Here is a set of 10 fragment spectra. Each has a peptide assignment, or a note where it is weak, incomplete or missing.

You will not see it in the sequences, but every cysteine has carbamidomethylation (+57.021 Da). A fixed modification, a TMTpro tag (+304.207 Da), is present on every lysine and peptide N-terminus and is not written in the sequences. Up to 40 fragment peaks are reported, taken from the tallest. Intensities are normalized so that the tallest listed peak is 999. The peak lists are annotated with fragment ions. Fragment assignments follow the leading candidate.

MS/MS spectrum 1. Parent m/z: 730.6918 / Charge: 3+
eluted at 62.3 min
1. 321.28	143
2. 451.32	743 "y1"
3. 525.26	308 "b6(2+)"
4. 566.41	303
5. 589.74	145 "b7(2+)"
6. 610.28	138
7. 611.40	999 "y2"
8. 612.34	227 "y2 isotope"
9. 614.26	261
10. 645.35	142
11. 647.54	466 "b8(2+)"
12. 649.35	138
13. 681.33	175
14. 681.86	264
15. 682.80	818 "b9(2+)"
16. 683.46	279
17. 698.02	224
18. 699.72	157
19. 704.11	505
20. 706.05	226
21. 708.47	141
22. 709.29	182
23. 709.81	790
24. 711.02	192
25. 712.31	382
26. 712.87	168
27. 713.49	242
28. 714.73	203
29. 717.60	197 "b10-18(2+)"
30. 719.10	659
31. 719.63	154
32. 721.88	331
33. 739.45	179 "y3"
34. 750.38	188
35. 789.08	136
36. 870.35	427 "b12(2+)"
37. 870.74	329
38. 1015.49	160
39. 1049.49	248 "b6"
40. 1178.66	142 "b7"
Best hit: CLDENLEDASQCK
ID confidence: 0.90
Formula: C77[13C]14H150N20[15N]4O33S2
Organism: Homo sapiens
Observed mass: 2189.054 Da

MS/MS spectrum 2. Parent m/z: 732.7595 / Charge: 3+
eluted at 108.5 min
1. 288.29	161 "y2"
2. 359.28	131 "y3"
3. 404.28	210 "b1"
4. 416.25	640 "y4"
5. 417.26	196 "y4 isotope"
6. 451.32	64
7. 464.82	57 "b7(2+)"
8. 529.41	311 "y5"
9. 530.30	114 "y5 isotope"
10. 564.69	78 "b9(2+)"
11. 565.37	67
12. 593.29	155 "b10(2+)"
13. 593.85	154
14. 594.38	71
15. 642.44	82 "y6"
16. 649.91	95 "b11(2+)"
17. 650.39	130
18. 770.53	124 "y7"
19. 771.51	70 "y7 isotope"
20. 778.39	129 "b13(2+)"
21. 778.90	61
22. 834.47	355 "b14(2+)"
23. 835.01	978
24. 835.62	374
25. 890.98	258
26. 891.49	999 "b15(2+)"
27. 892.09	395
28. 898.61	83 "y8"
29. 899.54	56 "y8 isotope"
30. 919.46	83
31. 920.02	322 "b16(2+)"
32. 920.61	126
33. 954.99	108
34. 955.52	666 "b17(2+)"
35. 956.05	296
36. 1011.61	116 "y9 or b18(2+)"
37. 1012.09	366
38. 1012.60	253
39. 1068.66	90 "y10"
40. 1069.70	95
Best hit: VPADLGAEAGLQQLLGALR
ID confidence: 0.99
Formula: C91[13C]7H167N25[15N]2O29
Organism: Homo sapiens
Observed mass: 2195.257 Da

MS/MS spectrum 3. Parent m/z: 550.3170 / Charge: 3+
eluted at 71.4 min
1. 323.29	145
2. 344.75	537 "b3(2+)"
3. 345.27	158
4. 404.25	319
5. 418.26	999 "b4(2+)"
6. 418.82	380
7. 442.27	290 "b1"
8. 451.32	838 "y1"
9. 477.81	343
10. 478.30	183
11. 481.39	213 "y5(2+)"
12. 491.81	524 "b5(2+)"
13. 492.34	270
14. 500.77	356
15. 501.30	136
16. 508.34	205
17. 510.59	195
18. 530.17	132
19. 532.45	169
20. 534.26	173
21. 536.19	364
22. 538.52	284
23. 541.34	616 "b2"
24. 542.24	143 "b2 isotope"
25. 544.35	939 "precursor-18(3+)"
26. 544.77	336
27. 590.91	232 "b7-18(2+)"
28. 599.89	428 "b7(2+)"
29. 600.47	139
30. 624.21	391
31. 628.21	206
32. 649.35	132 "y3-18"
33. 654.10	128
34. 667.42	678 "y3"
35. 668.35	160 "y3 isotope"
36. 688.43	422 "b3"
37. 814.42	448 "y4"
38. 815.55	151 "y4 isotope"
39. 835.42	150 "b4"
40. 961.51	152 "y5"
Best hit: HVFFFDTK
ID confidence: 0.98
Formula: C68[13C]14H119N13[15N]4O18
Organism: Homo sapiens
Observed mass: 1647.929 Da

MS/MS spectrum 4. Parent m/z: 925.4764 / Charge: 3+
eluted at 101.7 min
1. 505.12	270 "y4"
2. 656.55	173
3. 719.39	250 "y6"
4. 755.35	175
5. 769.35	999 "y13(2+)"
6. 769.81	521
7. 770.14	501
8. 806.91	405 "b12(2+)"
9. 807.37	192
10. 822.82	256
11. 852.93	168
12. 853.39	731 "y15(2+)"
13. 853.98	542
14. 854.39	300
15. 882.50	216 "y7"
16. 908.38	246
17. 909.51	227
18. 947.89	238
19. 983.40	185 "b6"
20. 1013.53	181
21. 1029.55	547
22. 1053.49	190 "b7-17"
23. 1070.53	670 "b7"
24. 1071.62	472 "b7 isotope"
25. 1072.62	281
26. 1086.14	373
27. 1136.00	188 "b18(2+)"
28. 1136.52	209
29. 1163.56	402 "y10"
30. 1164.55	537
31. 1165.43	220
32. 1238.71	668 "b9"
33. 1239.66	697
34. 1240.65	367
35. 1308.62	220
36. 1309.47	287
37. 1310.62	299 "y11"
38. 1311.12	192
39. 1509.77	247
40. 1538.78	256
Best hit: YILSDSSPAPEFPLAYLTSENR
ID confidence: 0.90
Formula: C120[13C]7H193N27[15N]2O40
Organism: Homo sapiens
Observed mass: 2773.407 Da

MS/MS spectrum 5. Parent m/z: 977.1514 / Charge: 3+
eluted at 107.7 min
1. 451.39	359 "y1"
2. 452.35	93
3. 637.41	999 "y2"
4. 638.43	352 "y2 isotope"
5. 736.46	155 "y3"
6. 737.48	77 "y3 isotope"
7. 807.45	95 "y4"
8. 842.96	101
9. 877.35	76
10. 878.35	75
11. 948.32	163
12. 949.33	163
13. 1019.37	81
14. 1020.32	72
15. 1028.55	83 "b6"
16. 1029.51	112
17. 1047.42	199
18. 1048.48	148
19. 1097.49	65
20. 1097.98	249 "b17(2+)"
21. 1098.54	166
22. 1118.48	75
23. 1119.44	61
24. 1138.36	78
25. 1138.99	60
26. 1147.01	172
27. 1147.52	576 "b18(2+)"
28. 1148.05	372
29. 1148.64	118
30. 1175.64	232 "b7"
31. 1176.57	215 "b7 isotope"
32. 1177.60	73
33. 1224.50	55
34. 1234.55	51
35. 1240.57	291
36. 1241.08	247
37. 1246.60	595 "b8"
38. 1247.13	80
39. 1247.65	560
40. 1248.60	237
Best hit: FMVQSMFAPTDTSDMEAVWK
ID confidence: 0.90
Formula: C119[13C]14H203N25[15N]4O38S3
Organism: Homo sapiens
Observed mass: 2928.432 Da

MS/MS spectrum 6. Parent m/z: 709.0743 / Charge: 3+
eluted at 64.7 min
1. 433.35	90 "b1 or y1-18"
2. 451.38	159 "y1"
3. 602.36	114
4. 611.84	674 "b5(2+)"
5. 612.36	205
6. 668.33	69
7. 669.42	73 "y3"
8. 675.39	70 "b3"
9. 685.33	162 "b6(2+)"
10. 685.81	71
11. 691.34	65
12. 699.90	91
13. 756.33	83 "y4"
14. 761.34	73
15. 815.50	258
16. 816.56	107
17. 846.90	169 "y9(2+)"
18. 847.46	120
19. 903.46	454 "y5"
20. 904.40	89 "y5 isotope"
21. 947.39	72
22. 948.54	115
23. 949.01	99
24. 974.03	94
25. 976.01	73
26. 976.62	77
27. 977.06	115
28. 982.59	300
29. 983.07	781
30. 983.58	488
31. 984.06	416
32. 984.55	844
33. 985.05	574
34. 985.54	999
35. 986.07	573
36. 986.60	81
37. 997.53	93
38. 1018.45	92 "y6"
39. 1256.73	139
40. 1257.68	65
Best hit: QLEKDFSSMK
ID confidence: 0.99
Formula: C76[13C]21H160N16[15N]6O27S
Organism: Homo sapiens
Observed mass: 2124.201 Da

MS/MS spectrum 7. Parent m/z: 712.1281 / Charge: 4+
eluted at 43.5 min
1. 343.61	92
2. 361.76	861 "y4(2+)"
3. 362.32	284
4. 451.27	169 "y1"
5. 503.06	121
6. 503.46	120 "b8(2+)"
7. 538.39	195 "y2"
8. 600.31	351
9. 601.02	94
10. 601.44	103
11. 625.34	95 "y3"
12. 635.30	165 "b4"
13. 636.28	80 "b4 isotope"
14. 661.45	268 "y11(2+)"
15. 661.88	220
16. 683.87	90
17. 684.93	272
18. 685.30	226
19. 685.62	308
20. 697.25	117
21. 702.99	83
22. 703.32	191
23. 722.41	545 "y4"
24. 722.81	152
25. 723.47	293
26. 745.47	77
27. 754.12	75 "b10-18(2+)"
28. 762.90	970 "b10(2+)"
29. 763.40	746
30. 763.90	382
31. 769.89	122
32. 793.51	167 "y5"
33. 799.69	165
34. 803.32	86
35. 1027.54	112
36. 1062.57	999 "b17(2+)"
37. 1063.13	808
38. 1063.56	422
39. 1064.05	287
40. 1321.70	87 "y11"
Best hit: SDGAPASDSKPGSSEAAPSSK
ID confidence: 0.90
Formula: C101[13C]21H200N26[15N]6O44
Organism: Homo sapiens
Observed mass: 2844.483 Da

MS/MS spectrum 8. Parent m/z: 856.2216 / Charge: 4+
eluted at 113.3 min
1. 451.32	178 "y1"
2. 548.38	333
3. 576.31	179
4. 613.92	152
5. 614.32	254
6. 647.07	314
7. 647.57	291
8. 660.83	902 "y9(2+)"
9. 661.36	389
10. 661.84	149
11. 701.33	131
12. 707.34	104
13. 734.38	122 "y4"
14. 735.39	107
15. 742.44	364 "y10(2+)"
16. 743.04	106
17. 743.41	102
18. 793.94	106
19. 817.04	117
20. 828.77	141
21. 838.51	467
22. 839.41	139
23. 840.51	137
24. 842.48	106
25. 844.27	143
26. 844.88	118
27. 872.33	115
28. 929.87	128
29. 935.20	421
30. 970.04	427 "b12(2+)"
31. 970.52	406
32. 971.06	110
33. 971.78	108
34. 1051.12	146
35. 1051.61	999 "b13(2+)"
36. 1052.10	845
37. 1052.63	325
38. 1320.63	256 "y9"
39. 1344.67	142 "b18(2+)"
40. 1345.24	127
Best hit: LGSLVDEFKELVYPPDYNPEGK
ID confidence: 0.60
Observed mass: 3420.857 Da

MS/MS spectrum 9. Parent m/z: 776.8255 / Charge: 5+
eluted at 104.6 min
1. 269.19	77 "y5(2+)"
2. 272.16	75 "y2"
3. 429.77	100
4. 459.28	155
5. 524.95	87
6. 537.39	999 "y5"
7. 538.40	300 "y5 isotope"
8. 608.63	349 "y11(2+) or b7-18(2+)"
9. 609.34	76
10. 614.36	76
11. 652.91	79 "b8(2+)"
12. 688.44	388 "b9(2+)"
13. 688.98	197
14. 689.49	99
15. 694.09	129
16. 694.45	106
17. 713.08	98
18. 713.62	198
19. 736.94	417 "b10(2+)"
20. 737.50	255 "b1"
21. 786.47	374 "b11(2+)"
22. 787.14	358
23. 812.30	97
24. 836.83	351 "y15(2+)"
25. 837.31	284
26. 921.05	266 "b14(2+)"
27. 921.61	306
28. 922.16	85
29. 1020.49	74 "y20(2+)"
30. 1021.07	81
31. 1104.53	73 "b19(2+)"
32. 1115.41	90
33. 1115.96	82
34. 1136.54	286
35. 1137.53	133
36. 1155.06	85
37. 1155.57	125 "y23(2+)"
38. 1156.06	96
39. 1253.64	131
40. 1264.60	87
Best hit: KPAAGLSAAPVPTAPAAGAPLMDFGNDFVPPAPR
ID confidence: 0.90
Formula: C165[13C]14H281N41[15N]4O48S
Organism: Homo sapiens
Observed mass: 3879.091 Da

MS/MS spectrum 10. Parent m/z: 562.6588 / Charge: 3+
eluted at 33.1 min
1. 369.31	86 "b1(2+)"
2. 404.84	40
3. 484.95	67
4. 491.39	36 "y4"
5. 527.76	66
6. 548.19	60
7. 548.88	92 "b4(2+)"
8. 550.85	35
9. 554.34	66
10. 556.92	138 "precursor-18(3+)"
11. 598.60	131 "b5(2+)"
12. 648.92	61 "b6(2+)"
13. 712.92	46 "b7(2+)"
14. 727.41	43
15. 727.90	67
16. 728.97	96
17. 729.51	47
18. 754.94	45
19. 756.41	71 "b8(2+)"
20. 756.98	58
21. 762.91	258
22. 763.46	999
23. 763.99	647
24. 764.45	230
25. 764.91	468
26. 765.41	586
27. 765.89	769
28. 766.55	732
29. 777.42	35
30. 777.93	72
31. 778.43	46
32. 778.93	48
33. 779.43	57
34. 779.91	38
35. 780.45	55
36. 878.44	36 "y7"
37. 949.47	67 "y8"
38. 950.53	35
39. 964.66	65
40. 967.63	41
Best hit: KACQVTQSR
ID confidence: 0.90
Formula: C58[13C]14H126N18[15N]4O21S
Organism: Homo sapiens
Observed mass: 1684.955 Da

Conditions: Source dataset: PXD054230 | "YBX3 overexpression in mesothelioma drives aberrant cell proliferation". organism=Homo sapiens. The study examines changes in RNA-binding proteins in malignant pleural mesothelioma using orthogonal organic phase separation (OOPS). Interfaces (RNA-bound proteins) and inputs (total proteome) of three patient-derived mesothelioma cell lines and healthy primary control cells grown under standard conditions were TMT-multiplexed and analysed, with each deposited result covering all cell lines. Sample details: material: cultured cells; mixed conditions: mesothelioma patient-derived cell lines 7T, 8T, 13T and healthy primary control cells. Peptides were generated by digestion with trypsin. Mass spectrometer Orbitrap Fusion Lumos, fragmentation CID. Low-resolution MS/MS; allow 0.5 m/z on fragment masses.